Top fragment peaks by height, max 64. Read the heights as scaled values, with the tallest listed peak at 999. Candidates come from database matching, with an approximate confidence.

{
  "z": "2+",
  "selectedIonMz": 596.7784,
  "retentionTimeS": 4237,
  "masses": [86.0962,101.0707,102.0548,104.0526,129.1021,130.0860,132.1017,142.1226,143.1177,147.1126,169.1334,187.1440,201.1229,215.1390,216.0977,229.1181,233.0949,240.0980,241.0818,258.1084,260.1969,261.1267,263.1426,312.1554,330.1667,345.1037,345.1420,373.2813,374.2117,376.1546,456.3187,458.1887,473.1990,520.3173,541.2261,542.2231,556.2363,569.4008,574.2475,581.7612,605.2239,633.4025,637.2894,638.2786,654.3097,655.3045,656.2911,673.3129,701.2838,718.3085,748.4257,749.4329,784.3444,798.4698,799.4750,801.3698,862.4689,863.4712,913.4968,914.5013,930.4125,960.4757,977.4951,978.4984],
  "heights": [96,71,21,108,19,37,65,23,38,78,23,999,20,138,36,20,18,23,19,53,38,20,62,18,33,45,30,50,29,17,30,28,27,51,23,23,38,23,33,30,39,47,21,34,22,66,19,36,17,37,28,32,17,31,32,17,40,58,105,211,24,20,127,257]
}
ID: TNEQTVQEML
Conf.: 99%
Modified residues: none; Theoretical neutral mass: 1191.5442 Da; Precursor error: -1.6 ppm; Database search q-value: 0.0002; Neutral mass: 1191.542 Da; Peptide ends: one end was not made by the enzyme
Ions assigned:
ion	m/z
imm M	104.0526
imm L/I	86.0962
imm Q	101.0707
b6-H2O	655.3045
y1	132.1017
y2	263.1426
b5-H2O	556.2363
b2	216.0977
b6	673.3129
b5	574.2475
b3	345.1420
b4	473.1990
b8	930.4125
imm E	102.0548
b6-NH3	656.2911
b7-NH3	784.3444
b7	801.3698

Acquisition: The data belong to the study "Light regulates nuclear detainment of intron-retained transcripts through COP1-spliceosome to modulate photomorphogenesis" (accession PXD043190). Source organism: Arabidopsis thaliana. Sample details: genotype: DCS2 overexpression (YFP tag); treatment: immunoprecipitation bait DCS2 (YFP tag). The protein sample was treated with trypsin for digestion. Instrument and fragmentation method: Orbitrap Fusion, HCD.